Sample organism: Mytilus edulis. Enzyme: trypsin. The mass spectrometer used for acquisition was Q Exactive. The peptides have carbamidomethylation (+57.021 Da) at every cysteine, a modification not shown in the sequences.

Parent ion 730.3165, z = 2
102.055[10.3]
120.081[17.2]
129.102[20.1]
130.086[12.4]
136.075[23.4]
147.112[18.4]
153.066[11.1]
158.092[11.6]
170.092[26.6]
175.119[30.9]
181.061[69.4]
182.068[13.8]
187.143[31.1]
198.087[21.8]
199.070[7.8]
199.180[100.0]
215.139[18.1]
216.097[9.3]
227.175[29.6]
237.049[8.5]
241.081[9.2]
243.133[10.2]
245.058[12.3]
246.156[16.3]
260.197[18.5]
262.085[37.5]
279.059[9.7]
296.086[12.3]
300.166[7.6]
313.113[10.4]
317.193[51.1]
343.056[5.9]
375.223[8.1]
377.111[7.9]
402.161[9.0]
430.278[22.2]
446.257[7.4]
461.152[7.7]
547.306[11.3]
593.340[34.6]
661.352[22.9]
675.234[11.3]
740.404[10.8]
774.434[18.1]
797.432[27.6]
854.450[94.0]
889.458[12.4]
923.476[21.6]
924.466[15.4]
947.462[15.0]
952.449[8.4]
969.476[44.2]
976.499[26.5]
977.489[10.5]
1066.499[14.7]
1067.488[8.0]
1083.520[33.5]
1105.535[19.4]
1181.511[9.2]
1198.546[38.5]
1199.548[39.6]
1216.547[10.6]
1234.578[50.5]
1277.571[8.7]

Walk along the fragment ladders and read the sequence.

Neutral mass 1458.618 Da (precursor m/z 730.3165, 2+).

For the y series, read from the C-terminus and start from water plus a proton (19.018):
y1 175.119: +156.101 = R
y2 246.156: +71.037 = A
y3 317.193: +71.037 = A
y4 430.278: +113.085 = L/I
y5 593.340: +163.062 = Y
y6 740.404: +147.064 = F
y7 797.432: +57.028 = G
y8 854.450: +57.018 = G
y9 969.476: +115.026 = perhaps D
y10 1083.520: +114.044 = N
y11 1198.546: +115.026 = D
Subtract the last y ion from the whole peptide (MH+): 261.08 = a gap that fits C(+57.02) + T, or M(+15.99) + N (order open)

Take a proton (1.007) as the start and read the b series from the N-terminus:
b2 262.085: +261.078 = a gap that fits C(+57.02) + T, or M(+15.99) + N (order open)
b3 377.111: +115.026 = D

Reading, N- to C-terminus: <gap 261.078>DN<gap 115.026>GGFYLAAR (unresolved stretches are given as masses). L stands for leucine or isoleucine, which have the same mass.

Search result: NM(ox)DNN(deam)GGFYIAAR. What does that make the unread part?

- NM(ox): calculated 261.078, observed 261.078
- N(deam): calculated 115.027, observed 115.026
Peptide mass: 1458.620 Da (calculated).

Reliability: very high
Annotated peaks:
120.081  imm(F)
136.075  imm(Y)
158.092  y1-17
175.119  y1
198.087  b2-64
245.058  b2-17
246.156  y2
262.085  b2
300.166  y3-17
313.113  b3-64
317.193  y3
377.111  b3
430.278  y4
593.340  y5
740.404  y6
797.432  y7
854.450  y8
952.449  y9-17
969.476  y9
1066.499  y10-17
1083.520  y10
1181.511  y11-17
1198.546  y11
1199.548  y11 iso1